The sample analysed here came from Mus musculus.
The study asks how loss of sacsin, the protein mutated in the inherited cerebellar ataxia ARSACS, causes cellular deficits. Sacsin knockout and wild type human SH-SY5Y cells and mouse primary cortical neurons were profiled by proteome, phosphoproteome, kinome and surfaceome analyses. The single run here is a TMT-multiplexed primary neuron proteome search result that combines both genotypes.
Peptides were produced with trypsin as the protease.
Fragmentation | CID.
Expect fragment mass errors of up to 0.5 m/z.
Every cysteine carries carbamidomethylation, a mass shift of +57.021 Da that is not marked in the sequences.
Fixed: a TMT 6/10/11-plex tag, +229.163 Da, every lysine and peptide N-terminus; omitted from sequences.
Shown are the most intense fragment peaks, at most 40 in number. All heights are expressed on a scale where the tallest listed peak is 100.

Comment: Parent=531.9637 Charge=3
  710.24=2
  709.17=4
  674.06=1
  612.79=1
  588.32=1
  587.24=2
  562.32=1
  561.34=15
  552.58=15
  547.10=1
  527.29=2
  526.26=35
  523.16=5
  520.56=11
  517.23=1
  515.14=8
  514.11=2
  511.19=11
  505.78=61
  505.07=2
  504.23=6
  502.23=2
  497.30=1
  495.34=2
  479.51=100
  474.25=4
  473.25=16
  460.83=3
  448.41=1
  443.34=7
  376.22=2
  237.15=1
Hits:
* HLNDPNSNPK: firm
Molecular formula: C63[13C]8H114N18[15N]2O21; Monoisotopic mass: 1592.8676 Da; Precursor error: +1.0 ppm; Intensity explained: 34%; Protein: Semaphorin-6D (Sema6d, Q76KF0); Protein positions: 885-894
Matched peaks:
  710.24=2 (b4 isotope)
  709.17=4 (b4)
  674.06=1 (?)
  612.79=1 (?)
  588.32=1 (?)
  587.24=2 (?)
  562.32=1 (?)
  561.34=15 (b8^2)
  552.58=15 (b8-H2O^2 or b8-NH3^2)
  547.10=1 (?)
  527.29=2 (?)
  526.26=35 (parent-H2O^3)
  523.16=5 (?)
  520.56=11 (?)
  517.23=1 (?)
  515.14=8 (?)
  514.11=2 (?)
  511.19=11 (?)
  505.78=61 (?)
  505.07=2 (?)
  504.23=6 (b7^2)
  502.23=2 (?)
  497.30=1 (?)
  495.34=2 (b7-H2O^2)
  479.51=100 (?)
  474.25=4 (y2 isotope)
  473.25=16 (y2)
  460.83=3 (b6^2)
  448.41=1 (?)
  443.34=7 (y6^2)
  376.22=2 (y1)
  237.15=1 (?)